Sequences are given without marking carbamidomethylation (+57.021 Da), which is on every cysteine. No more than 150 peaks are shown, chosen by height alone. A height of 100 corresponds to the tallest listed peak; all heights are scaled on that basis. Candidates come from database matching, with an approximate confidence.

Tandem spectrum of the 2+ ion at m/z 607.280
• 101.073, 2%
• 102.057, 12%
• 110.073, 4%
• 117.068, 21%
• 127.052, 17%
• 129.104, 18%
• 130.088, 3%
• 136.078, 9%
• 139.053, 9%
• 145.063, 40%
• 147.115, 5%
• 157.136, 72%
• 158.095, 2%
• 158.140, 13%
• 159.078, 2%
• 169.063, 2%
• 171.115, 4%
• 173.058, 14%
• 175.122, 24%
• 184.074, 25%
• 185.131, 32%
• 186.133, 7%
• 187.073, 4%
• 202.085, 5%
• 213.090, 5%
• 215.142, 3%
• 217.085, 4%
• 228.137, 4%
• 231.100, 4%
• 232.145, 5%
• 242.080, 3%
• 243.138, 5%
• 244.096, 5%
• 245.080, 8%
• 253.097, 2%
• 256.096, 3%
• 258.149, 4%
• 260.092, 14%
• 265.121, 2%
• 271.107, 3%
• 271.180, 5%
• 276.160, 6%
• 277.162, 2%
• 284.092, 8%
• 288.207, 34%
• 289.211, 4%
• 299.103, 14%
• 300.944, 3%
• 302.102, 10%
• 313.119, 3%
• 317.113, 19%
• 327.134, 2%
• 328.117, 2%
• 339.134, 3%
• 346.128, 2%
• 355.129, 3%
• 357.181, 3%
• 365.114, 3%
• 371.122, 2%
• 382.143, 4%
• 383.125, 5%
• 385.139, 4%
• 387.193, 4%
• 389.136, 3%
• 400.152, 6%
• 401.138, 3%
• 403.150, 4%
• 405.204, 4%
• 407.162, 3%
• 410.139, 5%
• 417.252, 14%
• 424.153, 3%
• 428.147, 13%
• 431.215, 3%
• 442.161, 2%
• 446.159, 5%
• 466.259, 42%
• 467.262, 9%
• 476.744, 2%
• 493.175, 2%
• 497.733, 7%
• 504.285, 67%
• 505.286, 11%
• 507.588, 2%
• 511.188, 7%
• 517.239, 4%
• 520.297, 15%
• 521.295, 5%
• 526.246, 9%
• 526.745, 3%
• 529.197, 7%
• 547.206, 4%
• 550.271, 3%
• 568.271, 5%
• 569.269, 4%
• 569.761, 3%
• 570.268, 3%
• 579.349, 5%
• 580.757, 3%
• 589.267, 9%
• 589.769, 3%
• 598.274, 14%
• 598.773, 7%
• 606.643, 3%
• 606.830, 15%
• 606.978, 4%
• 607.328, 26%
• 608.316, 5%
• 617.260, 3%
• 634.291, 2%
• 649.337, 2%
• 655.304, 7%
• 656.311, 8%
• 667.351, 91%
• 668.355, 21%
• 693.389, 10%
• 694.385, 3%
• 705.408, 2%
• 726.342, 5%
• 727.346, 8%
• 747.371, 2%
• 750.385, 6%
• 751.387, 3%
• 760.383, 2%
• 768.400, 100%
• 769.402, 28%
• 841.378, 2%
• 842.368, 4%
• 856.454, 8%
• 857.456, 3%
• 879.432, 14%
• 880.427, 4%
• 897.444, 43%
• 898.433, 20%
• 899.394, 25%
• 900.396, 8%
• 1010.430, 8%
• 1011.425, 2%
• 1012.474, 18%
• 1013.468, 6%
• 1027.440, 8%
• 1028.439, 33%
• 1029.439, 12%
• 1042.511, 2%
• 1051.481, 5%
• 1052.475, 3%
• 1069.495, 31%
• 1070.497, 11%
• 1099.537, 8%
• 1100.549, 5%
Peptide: GSGDETYSELR
Est. probability: 0.99
Calculated mass: 1212.5259 Da
Bonds covered: 9 of 10
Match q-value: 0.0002
Protein: Probable transcriptional regulatory protein CKN69_03270 (CKN69_03270, A0A2R7ZQM6)
Position in protein: 73-83
Species: Carnobacterium divergens
Neutral mass: 1212.545 Da
Order not fixed by the main ion series: G1-S2
Peaks accounted for: 102.057 -> imm E | 117.068 -> a2 | 127.052 -> b2-H2O | 136.078 -> imm Y | 145.063 -> b2 | 158.095 -> y1-NH3 | 173.058 -> int(GD) | 175.122 -> y1 | 184.074 -> b3-H2O | 202.085 -> b3 | 213.090 -> int(ET-H2O) | 215.142 -> int(EL-CO) | 217.085 -> int(SE) | 231.100 -> int(ET) | 242.080 -> int(SGD-H2O) | 243.138 -> int(EL) | 245.080 -> int(DE) | 260.092 -> int(SGD) | 265.121 -> int(TY) | 271.180 -> y2-NH3 | 284.092 -> int(GDE-H2O) | 288.207 -> y2 | 289.211 -> y2 isotope | 299.103 -> b4-H2O | 302.102 -> int(GDE) | 317.113 -> b4 | 328.117 -> int(DET-H2O) | 346.128 -> int(DET) | 389.136 -> int(SGDE) | 403.150 -> int(GDET) | 417.252 -> y3 | 428.147 -> b5-H2O | 446.159 -> b5 | 497.733 -> y8-H2O++ | 504.285 -> y4 | 505.286 -> y4 isotope | 526.246 -> y9-H2O++ | 526.745 -> y9-H2O++ isotope | 529.197 -> b6-H2O | 547.206 -> b6 | 569.761 -> y10-H2O++ | 570.268 -> y10-H2O++ isotope | 598.274 -> p-H2O++ | 598.773 -> p-H2O++ isotope | 649.337 -> y5-H2O | 667.351 -> y5 | 668.355 -> y5 isotope | 750.385 -> y6-H2O | 751.387 -> y6-H2O isotope | 768.400 -> y6 | 769.402 -> y6 isotope | 879.432 -> y7-H2O | 897.444 -> y7 | 1012.474 -> y8 | 1051.481 -> y9-H2O | 1052.475 -> y9-H2O isotope | 1069.495 -> y9 | 1070.497 -> y9 isotope
Probably mixed in: IGGEYNIPHGR (2+, m/z 606.82): 171.115 -> b2 | 228.137 -> b3 | 232.145 -> y2 | 357.181 -> b4 | 466.259 -> y4 | 579.349 -> y5 | 634.291 -> b6 | 693.389 -> y6 | 856.454 -> y7 | 1099.537 -> y10

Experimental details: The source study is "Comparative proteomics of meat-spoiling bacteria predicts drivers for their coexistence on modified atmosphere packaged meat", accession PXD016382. Experimental condition: material: bacterial cells; medium: meat simulation medium; time: exponential growth phase. Proteins were digested with trypsin. Mass spectrometer: Q Exactive HF-X. Fragmentation method: HCD.